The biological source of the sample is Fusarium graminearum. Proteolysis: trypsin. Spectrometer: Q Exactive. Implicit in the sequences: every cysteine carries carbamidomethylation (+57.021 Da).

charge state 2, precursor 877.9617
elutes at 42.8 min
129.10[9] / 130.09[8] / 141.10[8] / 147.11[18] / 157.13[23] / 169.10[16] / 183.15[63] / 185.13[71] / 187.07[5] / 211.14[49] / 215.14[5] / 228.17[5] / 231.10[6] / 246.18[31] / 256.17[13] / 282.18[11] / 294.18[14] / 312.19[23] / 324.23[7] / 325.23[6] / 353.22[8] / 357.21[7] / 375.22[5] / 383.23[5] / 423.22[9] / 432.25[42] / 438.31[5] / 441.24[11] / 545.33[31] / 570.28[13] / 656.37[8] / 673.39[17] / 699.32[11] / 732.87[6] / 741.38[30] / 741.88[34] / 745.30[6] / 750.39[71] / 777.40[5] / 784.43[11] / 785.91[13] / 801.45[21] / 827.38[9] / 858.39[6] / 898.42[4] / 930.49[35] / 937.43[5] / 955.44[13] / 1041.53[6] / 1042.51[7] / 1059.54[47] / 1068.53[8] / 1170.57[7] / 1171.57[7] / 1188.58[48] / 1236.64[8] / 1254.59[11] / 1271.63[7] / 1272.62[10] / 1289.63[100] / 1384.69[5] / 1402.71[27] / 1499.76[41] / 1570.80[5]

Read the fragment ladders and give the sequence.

Neutral precursor mass: 1753.909 Da, from m/z 877.9617 at charge 2+.

Reading the y ions from the C-terminus, with water plus a proton (19.018) as the start:
y1 147.11: +128.09 = K
y2 246.18: +99.07 = V
y3 375.22: +129.04 = E
y4 432.25: +57.03 = G
y5 545.33: +113.08 = L/I
y6 673.39: +128.06 = Q
y7 801.45: +128.06 = Q
y8 930.49: +129.04 = E
y9 1059.54: +129.05 = E
y10 1188.58: +129.04 = E
y11 1289.63: +101.05 = T
y12 1402.71: +113.08 = L/I
y13 1499.76: +97.05 = P
y14 1570.80: +71.04 = A
Spacing between the final y ion and MH+: 184.12 = a mass that would fit A + L/I

We read the b series from the N-terminus, starting from a proton (1.007):
b2 185.13: +184.12 = a mass that would fit A + L/I
b3 256.17: +71.04 = A
b4 353.22: +97.05 = P

Result: {184.12}APLTEEEQQLGEVK, incomplete where a mass is shown. L stands for leucine or isoleucine, which have the same mass.

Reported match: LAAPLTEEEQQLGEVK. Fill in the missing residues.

LA weighs 184.121, for the gap of 184.12.
Whole peptide: calculated 1753.910 Da, measured 1753.909.

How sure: secure, 99%
Assigned peaks: y1 = 147.11; y2 = 246.18; y3 = 375.22; y4 = 432.25; y5 = 545.33; y6 = 673.39; y7 = 801.45; y8 = 930.49; y9 = 1059.54; y10 = 1188.58; y11 = 1289.63; y12 = 1402.71; y13 = 1499.76; y13(2+) = 750.39; y14 = 1570.80; y14(2+) = 785.91; b2 = 185.13; b3 = 256.17; b4 = 353.22; y1-H2O = 129.10; y1-NH3 = 130.09; y3-H2O = 357.21; y6-NH3 = 656.37; y7-NH3 = 784.43; y9-H2O = 1041.53; y9-NH3 = 1042.51; y10-H2O = 1170.57; y12-H2O = 1384.69; y13-H2O(2+) = 741.38; y13-NH3(2+) = 741.88; a2 = 157.13; a3 = 228.17; a4 = 325.23; int. AP-CO = 141.10; int. AP = 169.10; int. PL-CO = 183.15; int. GE = 187.07; int. PL = 211.14; int. LT = 215.14; int. TE = 231.10; int. APL = 282.18; int. PLT-H2O = 294.18; int. PLT = 312.19; int. APLT = 383.23; int. PLTE = 441.24; int. PLTEE = 570.28; int. PLTEEE = 699.32; y10-H2O iso1 = 1171.57